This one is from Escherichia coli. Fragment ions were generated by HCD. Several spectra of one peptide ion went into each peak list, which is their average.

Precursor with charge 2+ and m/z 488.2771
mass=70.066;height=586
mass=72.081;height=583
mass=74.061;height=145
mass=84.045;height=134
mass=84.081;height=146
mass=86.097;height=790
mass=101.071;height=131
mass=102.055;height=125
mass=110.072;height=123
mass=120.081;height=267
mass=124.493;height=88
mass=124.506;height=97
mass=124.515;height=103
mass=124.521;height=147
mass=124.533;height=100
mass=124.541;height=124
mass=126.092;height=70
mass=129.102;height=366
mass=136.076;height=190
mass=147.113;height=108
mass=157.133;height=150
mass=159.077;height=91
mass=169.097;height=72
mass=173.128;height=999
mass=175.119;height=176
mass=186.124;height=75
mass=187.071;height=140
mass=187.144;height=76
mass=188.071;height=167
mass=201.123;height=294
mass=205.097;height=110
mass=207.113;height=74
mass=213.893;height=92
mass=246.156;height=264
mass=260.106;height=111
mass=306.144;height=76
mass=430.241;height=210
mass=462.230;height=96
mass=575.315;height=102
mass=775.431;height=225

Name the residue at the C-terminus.
R (arginine).

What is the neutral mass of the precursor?
M = (m/z − 1.00728) × 2 = 974.540 Da.

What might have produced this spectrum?
#1 TVSLITDAR	firm

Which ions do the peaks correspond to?
175.119 -> y1 | 246.156 -> y2 | 462.230 -> y4 | 575.315 -> y5 | 775.431 -> y7 | 201.123 -> b2 | 74.061 -> a1 | 173.128 -> a2 | 159.077 -> int DA-CO | 187.071 -> int DA | 72.081 -> Imm-V | 86.097 -> Imm-L/I

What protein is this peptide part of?
D-xylonate dehydratase YagF (yagF, P77596), residues 527 to 535.